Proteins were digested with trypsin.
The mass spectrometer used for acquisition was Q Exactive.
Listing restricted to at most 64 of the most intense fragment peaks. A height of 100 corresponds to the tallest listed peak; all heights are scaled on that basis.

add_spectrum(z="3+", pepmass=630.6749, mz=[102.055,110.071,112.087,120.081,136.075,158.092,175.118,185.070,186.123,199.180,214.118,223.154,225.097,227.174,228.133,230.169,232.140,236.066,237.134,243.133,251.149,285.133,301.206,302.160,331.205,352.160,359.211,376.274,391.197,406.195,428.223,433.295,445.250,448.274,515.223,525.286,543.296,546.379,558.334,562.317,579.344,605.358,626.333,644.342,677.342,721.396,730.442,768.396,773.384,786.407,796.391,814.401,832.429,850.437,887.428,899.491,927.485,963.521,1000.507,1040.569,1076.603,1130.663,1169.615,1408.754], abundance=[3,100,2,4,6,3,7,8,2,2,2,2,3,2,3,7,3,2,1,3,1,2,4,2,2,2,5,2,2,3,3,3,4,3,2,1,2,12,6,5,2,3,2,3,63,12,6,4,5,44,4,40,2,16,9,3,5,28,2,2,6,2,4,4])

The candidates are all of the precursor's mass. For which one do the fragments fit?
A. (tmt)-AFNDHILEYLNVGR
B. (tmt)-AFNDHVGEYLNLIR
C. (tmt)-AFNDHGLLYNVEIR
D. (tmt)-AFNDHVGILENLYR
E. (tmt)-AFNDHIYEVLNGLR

Option A. b and y ions that find a matching peak: 17 for A, 7 for B, 7 for C, 7 for D and 10 for E.

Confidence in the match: 99%
What each peak is:
110.071,imm H
677.342,b4
786.407,a5
814.401,b5
963.521,y8
850.437,y7
721.396,y6
230.169,cleaved tag
175.118,y1
1076.603,y9
558.334,y5
136.075,imm Y
562.317,b3
927.485,b6
796.391,b5-H2O
301.206,b1
445.250,y4
120.081,imm F
1169.615,b8
406.195,int. LEY
243.133,int. LE
228.133,int. LN
448.274,b2
102.055,imm E
899.491,a6
158.092,y1-NH3
428.223,y4-NH3
232.140,y2
223.154,int. HI-CO
112.087,imm R-NH3
391.197,int. YLN
832.429,y7-H2O
214.118,int. NV
1040.569,b7
199.180,int. IL-CO
331.205,y3
186.123,int. NV-CO
227.174,int. IL
251.149,int. HI